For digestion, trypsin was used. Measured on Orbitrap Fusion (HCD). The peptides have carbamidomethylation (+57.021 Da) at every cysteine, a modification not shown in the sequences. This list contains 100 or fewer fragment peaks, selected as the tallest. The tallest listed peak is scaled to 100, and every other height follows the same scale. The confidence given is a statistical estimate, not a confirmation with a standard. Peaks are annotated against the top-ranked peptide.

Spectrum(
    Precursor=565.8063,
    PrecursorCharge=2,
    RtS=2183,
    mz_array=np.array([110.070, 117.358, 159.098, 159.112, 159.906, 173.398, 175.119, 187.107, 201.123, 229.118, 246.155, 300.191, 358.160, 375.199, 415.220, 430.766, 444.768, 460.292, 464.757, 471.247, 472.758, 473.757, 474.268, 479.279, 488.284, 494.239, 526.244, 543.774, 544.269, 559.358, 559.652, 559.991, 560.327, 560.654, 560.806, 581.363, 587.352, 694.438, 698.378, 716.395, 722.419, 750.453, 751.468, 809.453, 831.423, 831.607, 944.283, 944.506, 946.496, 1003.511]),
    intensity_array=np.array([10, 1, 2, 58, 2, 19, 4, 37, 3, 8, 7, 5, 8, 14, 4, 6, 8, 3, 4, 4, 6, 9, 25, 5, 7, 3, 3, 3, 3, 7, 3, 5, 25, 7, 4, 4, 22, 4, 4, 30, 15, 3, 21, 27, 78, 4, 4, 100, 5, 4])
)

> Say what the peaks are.
175.119: y1 +R
246.155: y2 +A
375.199: y3 +E
474.268: y4 +V
587.352: y5 +L
716.395: y6 +Q[Deamidated]
831.423: y7 +D
944.506: y8 +L
472.758: y8^2
187.107: b2 +SV
300.191: b3 +L
415.220: b4 +D
544.269: b5 +Q[Deamidated]
698.378: y6-H2O
526.244: b5-H2O
159.112: a2
201.123: int LD-CO
229.118: int LD
358.160: int LDQ[Deamidated]
471.247: int LDQ[Deamidated]L

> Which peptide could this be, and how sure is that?
1) SVLDQ[Deamidated]LVEAR, firm

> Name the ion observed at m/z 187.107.
Ion: b2. m/z: 187.107. Corresponds to the first 2 residues (SV), charge 1+.

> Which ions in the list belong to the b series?
b2, b3, b4 and b5.